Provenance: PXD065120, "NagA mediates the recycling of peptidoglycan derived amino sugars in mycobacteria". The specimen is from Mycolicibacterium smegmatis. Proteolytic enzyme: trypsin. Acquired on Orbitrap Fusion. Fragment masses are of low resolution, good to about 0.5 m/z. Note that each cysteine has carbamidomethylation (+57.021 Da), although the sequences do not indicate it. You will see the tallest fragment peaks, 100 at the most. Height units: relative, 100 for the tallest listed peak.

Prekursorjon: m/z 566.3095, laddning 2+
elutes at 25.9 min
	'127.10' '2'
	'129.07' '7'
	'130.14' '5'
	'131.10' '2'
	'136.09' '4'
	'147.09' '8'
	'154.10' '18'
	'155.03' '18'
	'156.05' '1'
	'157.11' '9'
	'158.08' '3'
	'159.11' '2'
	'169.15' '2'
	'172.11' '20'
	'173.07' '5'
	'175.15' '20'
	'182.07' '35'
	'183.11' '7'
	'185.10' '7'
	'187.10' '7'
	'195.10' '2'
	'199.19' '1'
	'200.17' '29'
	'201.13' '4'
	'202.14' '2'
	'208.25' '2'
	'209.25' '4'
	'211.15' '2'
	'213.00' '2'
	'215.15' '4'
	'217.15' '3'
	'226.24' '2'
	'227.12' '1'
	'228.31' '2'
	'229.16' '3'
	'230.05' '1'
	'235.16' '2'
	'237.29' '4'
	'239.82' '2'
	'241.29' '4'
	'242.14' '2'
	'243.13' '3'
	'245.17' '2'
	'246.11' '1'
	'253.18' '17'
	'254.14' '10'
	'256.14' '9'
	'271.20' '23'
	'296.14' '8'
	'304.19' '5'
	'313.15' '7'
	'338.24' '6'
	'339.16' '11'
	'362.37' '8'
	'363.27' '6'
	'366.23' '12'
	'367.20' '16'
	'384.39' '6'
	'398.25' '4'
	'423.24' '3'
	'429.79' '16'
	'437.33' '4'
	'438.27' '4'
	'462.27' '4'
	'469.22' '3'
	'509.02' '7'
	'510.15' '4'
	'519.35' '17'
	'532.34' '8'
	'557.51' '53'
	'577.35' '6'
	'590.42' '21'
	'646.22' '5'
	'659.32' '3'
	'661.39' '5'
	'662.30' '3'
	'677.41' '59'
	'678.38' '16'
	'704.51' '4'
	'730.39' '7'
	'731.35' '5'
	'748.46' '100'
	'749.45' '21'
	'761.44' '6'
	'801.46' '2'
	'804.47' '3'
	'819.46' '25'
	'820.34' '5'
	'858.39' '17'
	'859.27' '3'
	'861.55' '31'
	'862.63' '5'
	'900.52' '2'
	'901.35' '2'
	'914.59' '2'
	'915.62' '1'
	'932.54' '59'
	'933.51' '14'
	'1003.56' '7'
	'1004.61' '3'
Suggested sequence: QAALASAGTVSR, 0.99
Modifications: none
Precursor mass error: +0.1 ppm
Explained intensity: 65%
Bonds covered: 9 of 11
Order not fixed by the main ion series: T9-S11
Identified fragments:
* 157.11 = y1-H2O+
* 172.11 = a2+
* 175.15 = y1+
* 182.07 = b2-H2O+
* 200.17 = b2+
* 243.13 = a3+
* 245.17 = y2-NH3+
* 253.18 = b3-H2O+
* 271.20 = b3+
* 339.16 = y7++
* 366.23 = b4-H2O+
* 367.20 = b4-NH3+
* 384.39 = b4+
* 437.33 = b5-H2O+
* 438.27 = b5-NH3+
* 462.27 = y4+
* 519.35 = y5+
* 557.51 = prec-H2O++
* 590.42 = y6+
* 659.32 = y7-H2O+
* 677.41 = y7+
* 678.38 = y7+ M+1
* 730.39 = y8-H2O+
* 748.46 = y8+
* 749.45 = y8+ M+1
* 861.55 = y9+
* 862.63 = y9+ M+1
* 914.59 = y10-H2O+
* 932.54 = y10+
* 933.51 = y10+ M+1
* 1003.56 = y11+
* 1004.61 = y11+ M+1